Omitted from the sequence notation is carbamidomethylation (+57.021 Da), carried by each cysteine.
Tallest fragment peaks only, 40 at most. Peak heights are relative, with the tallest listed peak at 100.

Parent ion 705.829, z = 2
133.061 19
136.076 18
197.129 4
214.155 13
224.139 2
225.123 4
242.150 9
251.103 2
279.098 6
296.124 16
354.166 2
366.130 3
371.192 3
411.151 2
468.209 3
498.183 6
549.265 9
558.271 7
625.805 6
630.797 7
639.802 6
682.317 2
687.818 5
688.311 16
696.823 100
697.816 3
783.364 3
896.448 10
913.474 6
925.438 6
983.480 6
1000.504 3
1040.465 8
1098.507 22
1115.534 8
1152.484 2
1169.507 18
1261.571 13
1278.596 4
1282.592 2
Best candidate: QLEDGRTLSDYN (very strong)
Theoretical neutral mass: 1409.6423 Da | Bonds covered: 8 of 11 | Order not fixed by the main ion series: G5-L8
Explained peaks:
133.061 → y1
136.076 → imm(Y)
214.155 → a2
224.139 → b2-H2O
225.123 → b2-NH3
242.150 → b2
279.098 → y2-NH3
296.124 → y2
354.166 → b3-NH3
366.130 → int SDY
371.192 → b3
411.151 → y3
468.209 → b4-H2O
498.183 → y4
549.265 → b10-H2O²⁺
558.271 → b10²⁺
630.797 → b11-H2O²⁺
639.802 → b11²⁺
682.317 → b6-NH3
696.823 → precursor-H2O²⁺
783.364 → b7-NH3
896.448 → b8-NH3
913.474 → b8
925.438 → y8
983.480 → b9-NH3
1000.504 → b9
1040.465 → y9
1098.507 → b10-NH3
1115.534 → b10
1152.484 → y10-NH3
1169.507 → y10
1261.571 → b11-NH3
1278.596 → b11
1282.592 → y11

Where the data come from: The sample: run type: standard. Note that fragmentation was by HCD. The peptides are synthetic standards.